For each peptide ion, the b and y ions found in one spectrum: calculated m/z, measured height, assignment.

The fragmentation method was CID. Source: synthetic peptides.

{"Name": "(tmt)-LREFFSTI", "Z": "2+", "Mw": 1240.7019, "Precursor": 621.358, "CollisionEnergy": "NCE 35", "mass": [233.1496, 320.1816, 343.2543, 388.2368, 450.2347, 461.7710, 467.2500, 499.3554, 505.2870, 555.8109, 628.3979, 775.4664, 899.4622, 922.5348, 1009.5668, 1110.6145], "y": [83, 21, 42, 83, 42, 166, 21, 187, 354, 999, 62, 62, 83, 125, 125, 83], "label": ["y2", "y3", "b1", "b4++", "y7++", "b5++", "y4", "b2", "b6++", "b7++", "b3", "b4", "y7", "b5", "b6", "b7"]}

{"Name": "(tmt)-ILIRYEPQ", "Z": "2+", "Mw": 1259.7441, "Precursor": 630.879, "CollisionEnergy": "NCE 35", "mass": [244.1292, 343.2543, 363.2654, 444.7971, 456.3383, 459.7558, 509.3184, 536.2351, 557.8447, 569.4224, 692.3362, 725.5235, 805.4203, 888.5869, 918.5043, 1017.6295, 1114.6823], "y": [170, 150, 130, 70, 120, 10, 999, 20, 250, 90, 60, 50, 110, 10, 280, 170, 10], "label": ["y2", "b1", "b4++", "b5++", "b2", "y7++", "b6++", "y4", "b7++", "b3", "y5", "b4", "y6", "b5", "y7", "b6", "b7"]}

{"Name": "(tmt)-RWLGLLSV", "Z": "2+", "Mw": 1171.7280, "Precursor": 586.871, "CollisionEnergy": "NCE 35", "mass": [205.1183, 318.2024, 371.7317, 386.2713, 428.2737, 431.2864, 484.8158, 488.3079, 528.3318, 572.3506, 601.3920, 685.4347, 742.4562, 855.5402, 968.6243, 1055.6564], "y": [60, 20, 90, 40, 190, 20, 529, 70, 999, 150, 110, 40, 40, 150, 130, 20], "label": ["y2", "y3", "b4++", "b1", "b5++", "y4", "b6++", "y5", "b7++", "b2", "y6", "b3", "b4", "b5", "b6", "b7"]}

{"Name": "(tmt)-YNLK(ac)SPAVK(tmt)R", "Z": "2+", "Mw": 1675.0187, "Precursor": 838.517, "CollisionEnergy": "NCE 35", "mass": [393.2336, 400.2712, 443.7872, 507.2765, 523.2976, 528.8400, 532.3768, 572.8318, 585.3820, 620.3605, 631.4453, 642.4035, 702.4824, 751.4608, 790.4661, 799.5352, 877.4981, 886.5671, 974.5508, 1045.5880, 1056.6727, 1144.6564, 1169.7567, 1283.7997, 1501.9143], "y": [370, 110, 20, 559, 30, 50, 170, 10, 90, 400, 100, 170, 70, 579, 979, 979, 629, 999, 30, 150, 719, 180, 330, 659, 490], "label": ["b1", "y5++", "y6++", "b2", "b7++", "y7++", "y2", "b8++", "y8++", "b3", "y3", "y9++", "y4", "b9++", "b4", "y5", "b5", "y6", "b6", "b7", "y7", "b8", "y8", "y9", "b9"]}

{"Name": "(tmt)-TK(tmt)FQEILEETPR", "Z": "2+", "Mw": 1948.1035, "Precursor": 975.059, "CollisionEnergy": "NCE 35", "mass": [272.1717, 331.2179, 373.2194, 502.2620, 603.3683, 631.3046, 659.9104, 688.4758, 724.4317, 744.3887, 788.9530, 809.9537, 835.5442, 839.4768, 857.4727, 888.0032, 963.6028, 986.5153, 1092.6454, 1114.5739, 1205.7294, 1261.6423, 1318.8135, 1447.8561, 1576.8987, 1618.9001, 1677.9464, 1774.9991], "y": [20, 80, 310, 539, 649, 160, 390, 280, 759, 270, 999, 490, 230, 529, 829, 330, 200, 120, 869, 230, 529, 470, 440, 889, 719, 140, 230, 160], "label": ["y2", "b1", "y3", "y4", "b6++", "y5", "b7++", "b2", "b8++", "y6", "b9++", "y11++", "b3", "b10++", "y7", "b11++", "b4", "y8", "b5", "y9", "b6", "y10", "b7", "b8", "b9", "y11", "b10", "b11"]}

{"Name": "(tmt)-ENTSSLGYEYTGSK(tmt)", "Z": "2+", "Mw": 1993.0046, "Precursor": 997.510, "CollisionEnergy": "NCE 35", "mass": [359.2128, 376.2757, 463.3078, 473.2557, 520.3292, 574.3034, 621.3769, 661.3354, 667.3455, 748.3675, 761.3854, 784.4402, 861.4515, 913.4828, 918.4730, 1076.5461, 1081.5364, 1133.5676, 1210.5789, 1246.6517, 1333.6837, 1373.6422, 1420.7157, 1474.6899, 1521.7634, 1531.7114, 1618.7434, 1635.8064], "y": [111, 389, 111, 55, 333, 166, 333, 222, 111, 444, 55, 943, 389, 555, 500, 166, 278, 999, 777, 278, 278, 278, 389, 278, 166, 55, 166, 278], "label": ["b1", "y1", "y2", "b2", "y3", "b3", "y4", "b4", "y10++", "b5", "y12++", "y5", "b6", "y6", "b7", "y7", "b8", "y8", "b9", "y9", "y10", "b10", "y11", "b11", "y12", "b12", "b13", "y13"]}

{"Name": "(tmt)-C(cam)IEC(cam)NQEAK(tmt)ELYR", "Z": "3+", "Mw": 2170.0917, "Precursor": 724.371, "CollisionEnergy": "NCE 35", "mass": [338.1823, 390.2009, 451.2664, 469.2870, 503.2849, 504.8056, 569.3269, 580.3090, 632.3275, 633.3562, 690.3777, 770.3930, 792.3582, 796.4023, 834.9143, 860.9236, 891.4563, 906.4011, 917.4656, 937.5668, 998.9973, 1008.6039, 1034.4597, 1137.6465, 1163.5023, 1234.5394], "y": [20, 100, 150, 20, 90, 210, 50, 30, 220, 90, 50, 260, 50, 120, 70, 330, 210, 70, 260, 20, 290, 999, 30, 30, 80, 10], "label": ["y2", "b1", "y3", "y5++", "b2", "y6++", "y7++", "y4", "b3", "y8++", "y9++", "y10++", "b4", "b9++", "y11++", "b10++", "y12++", "b5", "b11++", "y5", "b12++", "y6", "b6", "y7", "b7", "b8"]}

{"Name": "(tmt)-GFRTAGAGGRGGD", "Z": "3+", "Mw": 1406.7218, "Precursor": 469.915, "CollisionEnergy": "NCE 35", "mass": [191.0663, 248.0877, 287.1917, 295.1381, 323.6488, 346.2081, 359.1674, 381.7266, 404.1888, 409.6912, 410.2374, 434.2601, 445.7559, 474.2667, 487.7418, 502.7774, 518.2318, 561.2759, 580.8279, 589.2689, 590.3612, 609.3387, 646.2903, 717.3275, 818.3751, 819.4675], "y": [95, 238, 95, 619, 190, 238, 143, 238, 95, 48, 238, 476, 619, 95, 95, 333, 904, 143, 95, 619, 285, 48, 999, 380, 285, 143], "label": ["y2", "y3", "b1", "y7++", "y8++", "b4++", "y9++", "b5++", "y4", "y10++", "b6++", "b2", "b7++", "b8++", "y11++", "b9++", "y6", "y12++", "b10++", "y7", "b3", "b11++", "y8", "y9", "y10", "b6"]}

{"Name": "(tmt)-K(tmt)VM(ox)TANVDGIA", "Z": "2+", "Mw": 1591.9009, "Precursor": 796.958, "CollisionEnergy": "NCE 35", "mass": [474.2558, 503.3120, 560.3334, 587.4281, 588.2988, 609.8677, 659.3359, 667.3812, 686.4965, 695.8918, 752.4339, 760.3835, 833.5319, 907.4189, 934.5796, 1005.6167, 1006.4874, 1119.6597, 1218.7280], "y": [10, 20, 130, 60, 20, 140, 30, 939, 60, 789, 999, 80, 20, 10, 10, 40, 20, 30, 20], "label": ["y5", "b5++", "b6++", "b1", "y6", "b7++", "y7", "b8++", "b2", "b9++", "b10++", "y8", "b3", "y9", "b4", "b5", "y10", "b6", "b7"]}

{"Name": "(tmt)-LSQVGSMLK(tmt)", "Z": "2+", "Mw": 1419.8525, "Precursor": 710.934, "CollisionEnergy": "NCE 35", "mass": [343.2543, 376.2757, 430.2863, 489.3598, 539.8101, 558.3448, 620.4003, 657.4133, 714.4348, 764.4538, 801.4668, 863.5222, 932.5073, 991.5807, 1045.5913, 1078.6128], "y": [320, 480, 180, 270, 10, 619, 220, 599, 30, 999, 190, 460, 270, 180, 280, 779], "label": ["b1", "y1", "b2", "y2", "y8++", "b3", "y3", "b4", "b5", "y5", "b6", "y6", "b7", "y7", "b8", "y8"]}